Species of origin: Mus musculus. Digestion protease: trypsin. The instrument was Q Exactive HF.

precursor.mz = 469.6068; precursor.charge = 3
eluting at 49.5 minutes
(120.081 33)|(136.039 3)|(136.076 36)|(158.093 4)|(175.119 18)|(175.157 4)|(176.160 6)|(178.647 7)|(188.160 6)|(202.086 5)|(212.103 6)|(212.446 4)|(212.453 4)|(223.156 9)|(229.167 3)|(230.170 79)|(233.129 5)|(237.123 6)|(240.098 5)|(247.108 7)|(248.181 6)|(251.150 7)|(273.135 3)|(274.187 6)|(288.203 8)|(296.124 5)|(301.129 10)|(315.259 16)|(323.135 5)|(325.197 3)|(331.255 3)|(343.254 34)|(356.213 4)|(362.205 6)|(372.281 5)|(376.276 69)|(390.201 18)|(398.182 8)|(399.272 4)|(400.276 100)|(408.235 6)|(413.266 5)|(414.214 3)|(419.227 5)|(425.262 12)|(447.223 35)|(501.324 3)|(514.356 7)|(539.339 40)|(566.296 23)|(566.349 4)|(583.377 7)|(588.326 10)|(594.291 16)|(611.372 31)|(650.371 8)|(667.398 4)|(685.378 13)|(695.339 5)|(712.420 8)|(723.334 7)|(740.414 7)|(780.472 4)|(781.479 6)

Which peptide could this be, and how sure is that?
  [TMT6plex]-LGPNEQYK[TMT6plex] | confident, 99%

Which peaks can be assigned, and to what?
[(136.076, "imm(Y)"), (212.103, "int PN"), (230.170, "intact tag"), (315.259, "a1"), (343.254, "b1"), (372.281, "a2"), (376.276, "y1"), (400.276, "b2"), (539.339, "y2"), (583.377, "a4"), (611.372, "b4"), (650.371, "y3-NH3"), (667.398, "y3"), (712.420, "a5"), (740.414, "b5")]

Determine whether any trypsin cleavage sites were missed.
No missed sites.

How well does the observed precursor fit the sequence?
Calc. m/z 469.6063, error +1.0 ppm.

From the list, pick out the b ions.
b1, b2, b4 and b5.

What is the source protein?
Cytochrome c oxidase subunit NDUFA4 (Ndufa4, Q62425), residues 57 to 64.